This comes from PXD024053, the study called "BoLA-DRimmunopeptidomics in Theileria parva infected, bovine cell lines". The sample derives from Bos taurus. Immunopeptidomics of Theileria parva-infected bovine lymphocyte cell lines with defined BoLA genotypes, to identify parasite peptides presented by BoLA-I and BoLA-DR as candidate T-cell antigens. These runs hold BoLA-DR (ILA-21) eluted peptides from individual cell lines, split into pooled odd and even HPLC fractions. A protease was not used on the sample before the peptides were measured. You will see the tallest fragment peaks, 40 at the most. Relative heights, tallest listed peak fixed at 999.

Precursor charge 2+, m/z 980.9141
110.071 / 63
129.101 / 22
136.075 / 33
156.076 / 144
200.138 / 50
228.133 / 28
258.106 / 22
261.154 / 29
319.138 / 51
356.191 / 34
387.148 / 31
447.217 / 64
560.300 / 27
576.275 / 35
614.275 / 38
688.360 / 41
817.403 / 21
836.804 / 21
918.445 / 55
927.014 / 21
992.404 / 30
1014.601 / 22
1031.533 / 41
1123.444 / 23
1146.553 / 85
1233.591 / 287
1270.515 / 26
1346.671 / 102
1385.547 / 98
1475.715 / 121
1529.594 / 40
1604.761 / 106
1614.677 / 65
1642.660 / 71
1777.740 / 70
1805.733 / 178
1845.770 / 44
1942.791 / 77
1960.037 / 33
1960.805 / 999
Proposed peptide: DREEFWEMFDGSLYH
ID confidence: firm, 99%
PTMs: none
Mass error: +2.0 ppm
Matched intensity: 59%
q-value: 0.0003
Protein match: Delta(24)-sterol reductase (DHCR24, A0A3Q1M7E0)
Protein's organism: Bos taurus
Neutral mass: 1959.814 Da
Stretches of unproven order: R2-E7, G11-S12
What each peak is: 110.07 is immonium H, 136.08 is immonium Y, 156.08 is y1, 319.14 is y2, 576.28 is y5, 992.40 is b7, 1123.44 is b8, 1270.52 is b9, 1385.55 is b10, 1529.59 is b12, 1614.68 is a13, 1642.66 is b13, 1777.74 is a14, 1805.73 is b14, 1845.77 is y14, 1960.81 is p
Probable second peptide in the scan: NLQEEISDLTEQLGEGGK (2+), giving 228.13 is b2, 261.15 is y3, 356.19 is b3, 447.22 is y5, 560.30 is y6, 614.28 is b5, 688.36 is y7, 817.40 is y8, 918.45 is y9, 1031.53 is y10, 1146.55 is y11, 1233.59 is y12, 1346.67 is y13, 1475.72 is y14, 1604.76 is y15